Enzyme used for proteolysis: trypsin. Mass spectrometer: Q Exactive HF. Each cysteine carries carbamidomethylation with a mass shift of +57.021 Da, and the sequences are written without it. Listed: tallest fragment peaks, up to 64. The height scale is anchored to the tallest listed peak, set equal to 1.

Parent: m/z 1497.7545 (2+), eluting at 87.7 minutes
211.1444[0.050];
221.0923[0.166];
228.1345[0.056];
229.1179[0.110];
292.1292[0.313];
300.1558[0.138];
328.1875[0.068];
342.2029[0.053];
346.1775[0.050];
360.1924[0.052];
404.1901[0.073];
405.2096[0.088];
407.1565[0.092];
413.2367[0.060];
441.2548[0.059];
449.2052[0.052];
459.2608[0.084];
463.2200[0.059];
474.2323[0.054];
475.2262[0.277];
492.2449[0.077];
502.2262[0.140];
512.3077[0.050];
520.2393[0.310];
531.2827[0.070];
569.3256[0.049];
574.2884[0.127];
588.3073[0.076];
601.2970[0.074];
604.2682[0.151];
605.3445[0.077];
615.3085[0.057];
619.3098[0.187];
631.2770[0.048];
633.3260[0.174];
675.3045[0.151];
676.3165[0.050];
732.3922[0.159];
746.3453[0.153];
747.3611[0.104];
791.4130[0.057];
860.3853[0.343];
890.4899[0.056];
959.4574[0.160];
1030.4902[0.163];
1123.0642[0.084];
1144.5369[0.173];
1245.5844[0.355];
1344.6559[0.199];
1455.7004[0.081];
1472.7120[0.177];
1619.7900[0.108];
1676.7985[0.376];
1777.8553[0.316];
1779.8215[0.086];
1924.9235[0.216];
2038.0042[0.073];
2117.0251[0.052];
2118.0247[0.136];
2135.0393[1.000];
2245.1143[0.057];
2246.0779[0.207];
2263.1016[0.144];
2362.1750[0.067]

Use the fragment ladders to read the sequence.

The 2+ precursor at m/z 1497.7545 corresponds to a neutral mass of 2993.494 Da.

Stepping through the y ions from the C-terminus, beginning from water plus a proton (19.018):
y? 404.1901: +385.1723 = an unread stretch
y? 475.2262: +71.0361 = A
y? 604.2682: +129.0420 = E
y? 675.3045: +71.0363 = A
y? 746.3453: +71.0408 = A
y? 860.3853: +114.0400 = N
y? 959.4574: +99.0721 = V
y? 1030.4902: +71.0328 = A
y? 1144.5369: +114.0467 = N
y? 1245.5844: +101.0475 = T
y? 1344.6559: +99.0715 = V
y? 1472.7120: +128.0561 = Q
y? 1619.7900: +147.0780 = F
y? 1676.7985: +57.0085 = G
y? 1777.8553: +101.0568 = T
y? 1924.9235: +147.0682 = F
y? 2038.0042: +113.0807 = L/I
y? 2135.0393: +97.0351 = P
y? 2263.1016: +128.0623 = Q
y? 2362.1750: +99.0734 = V
What remains between the final y ion and the whole peptide (MH+)? 632.33 = an unread stretch

From the N-terminus, the b series, with one proton (1.007) as its origin:
b2 221.0923: +220.0850 = maybe G + Y; order not shown
b3 292.1292: +71.0369 = A
b4 405.2096: +113.0804 = L/I
b5 520.2393: +115.0297 = D
b6 633.3260: +113.0867 = L/I
b7 732.3922: +99.0662 = V

Partial sequence: [gap 220.0850]ALDLVQPLFTGFQVTNAVNAAEA[gap 385.1723]. L = Leu or Ile.

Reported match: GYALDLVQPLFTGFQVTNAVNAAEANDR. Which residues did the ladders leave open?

220.0850 = GY (calculated 220.085)
385.1723 = NDR (calculated 385.171)
Total: 2993.488 Da calculated, 2993.494 Da from the precursor.

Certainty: confident
Peak labels: int PL = 211.14, b2 = 221.09, int VQ = 228.13, int LD = 229.12, b3 = 292.13, int ALD = 300.16, int DLV = 328.19, int LDL = 342.20, y3 = 404.19, b4 = 405.21, int ALDL = 413.24, int PLFT = 459.26, int YALD = 463.22, y4 = 475.23, a5 = 492.24, b5-18 = 502.23, b5 = 520.24, y5 = 604.27, b6-18 = 615.31, b6 = 633.33, y6 = 675.30, b7 = 732.39, y7 = 746.35, y8 = 860.39, y9 = 959.46, y10 = 1030.49, y21-18(2+) = 1123.06, y11 = 1144.54, y12 = 1245.58, y13 = 1344.66, y14-17 = 1455.70, y14 = 1472.71, y15 = 1619.79, y16 = 1676.80, y17 = 1777.86, y18 = 1924.92, y19 = 2038.00, y20-18 = 2117.03, y20-17 = 2118.02, y20 = 2135.04, y21-18 = 2245.11, y21-17 = 2246.08, y21 = 2263.10, y22 = 2362.18